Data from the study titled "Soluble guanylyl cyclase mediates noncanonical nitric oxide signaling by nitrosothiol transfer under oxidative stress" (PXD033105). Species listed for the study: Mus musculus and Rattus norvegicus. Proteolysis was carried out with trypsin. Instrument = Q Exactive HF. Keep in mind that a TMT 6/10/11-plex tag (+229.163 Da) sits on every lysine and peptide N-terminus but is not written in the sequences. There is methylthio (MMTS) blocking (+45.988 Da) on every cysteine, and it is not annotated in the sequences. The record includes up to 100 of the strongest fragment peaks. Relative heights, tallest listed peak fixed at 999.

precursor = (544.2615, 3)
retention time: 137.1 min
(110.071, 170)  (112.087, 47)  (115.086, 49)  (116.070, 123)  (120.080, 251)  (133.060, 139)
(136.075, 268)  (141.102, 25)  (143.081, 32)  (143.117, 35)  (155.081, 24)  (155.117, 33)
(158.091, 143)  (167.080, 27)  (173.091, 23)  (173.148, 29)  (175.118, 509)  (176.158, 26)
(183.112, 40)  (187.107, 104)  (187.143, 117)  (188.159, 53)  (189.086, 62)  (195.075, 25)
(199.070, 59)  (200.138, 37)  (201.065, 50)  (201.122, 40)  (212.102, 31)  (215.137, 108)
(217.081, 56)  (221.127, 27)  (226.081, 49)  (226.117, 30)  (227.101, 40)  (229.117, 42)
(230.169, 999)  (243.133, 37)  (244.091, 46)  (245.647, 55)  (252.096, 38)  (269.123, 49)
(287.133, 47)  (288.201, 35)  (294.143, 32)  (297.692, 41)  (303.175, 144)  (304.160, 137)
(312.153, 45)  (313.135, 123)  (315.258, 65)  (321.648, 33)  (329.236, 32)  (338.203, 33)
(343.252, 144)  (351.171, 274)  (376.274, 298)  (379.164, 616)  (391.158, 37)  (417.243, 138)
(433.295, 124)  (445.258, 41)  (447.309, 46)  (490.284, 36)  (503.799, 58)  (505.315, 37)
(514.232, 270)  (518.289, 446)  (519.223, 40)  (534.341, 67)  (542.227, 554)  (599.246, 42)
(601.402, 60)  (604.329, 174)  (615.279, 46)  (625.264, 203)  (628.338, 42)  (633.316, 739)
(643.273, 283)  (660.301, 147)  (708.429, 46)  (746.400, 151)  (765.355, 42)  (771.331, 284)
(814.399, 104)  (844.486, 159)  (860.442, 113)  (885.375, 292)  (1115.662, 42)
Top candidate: CYTQNIDTLER
Confidence: firm
Modifications: only the fixed ones | Theoretical neutral mass: 1629.7694 Da | Precursor error: -4.1 ppm | Share of listed intensity explained: 64% | Bond coverage: 10 of 10 | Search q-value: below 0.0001
Annotated peaks: 112.09 (imm(R-NH3)); 136.08 (imm(Y)); 158.09 (y1-NH3); 175.12 (y1); 187.14 (int TL-CO); 189.09 (int DT-CO); 199.07 (int DT-H2O); 201.12 (int ID-CO); 215.14 (int TL); 217.08 (int DT); 229.12 (int ID); 230.17 (cleaved tag); 243.13 (int LE); 287.13 (y2-NH3); 304.16 (y2); 351.17 (a1); 379.16 (b1); 417.24 (y3); 514.23 (a2); 518.29 (y4); 542.23 (b2); 615.28 (a3); 625.26 (b3-H2O); 633.32 (y5); 643.27 (b3); 746.40 (y6); 771.33 (b4); 860.44 (y7); 885.38 (b5)